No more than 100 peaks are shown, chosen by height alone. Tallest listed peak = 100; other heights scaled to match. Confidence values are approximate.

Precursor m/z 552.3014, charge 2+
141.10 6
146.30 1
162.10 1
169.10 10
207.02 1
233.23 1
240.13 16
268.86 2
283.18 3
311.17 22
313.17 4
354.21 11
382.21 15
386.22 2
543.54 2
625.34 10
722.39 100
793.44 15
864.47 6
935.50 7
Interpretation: APAAAPPAAPGGR (99%)
Mods: none | Elemental formula: C48H78N16O14 | Theoretical neutral mass: 1102.5883 Da | Intensity explained: 96%
Labelled peaks: 141.10 a2; 169.10 b2; 240.13 b3; 283.18 a4; 311.17 b4; 313.17 y7++; 354.21 a5; 382.21 b5; 386.22 y4; 625.34 y7; 722.39 y8; 793.44 y9; 864.47 y10; 935.50 y11

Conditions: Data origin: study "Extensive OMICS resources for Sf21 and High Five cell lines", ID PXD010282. The study's record names Spodoptera frugiperda and Trichoplusia ni. Sample conditions: strain: High Five; material: cells; extract: tryptic peptides, high pH reversed-phase prefractionated; method: MaxQuant Andromeda peak list, HCD FTMS. The proteins had been digested by trypsin. The software merged each recognised isotope cluster into one peak at charge 1.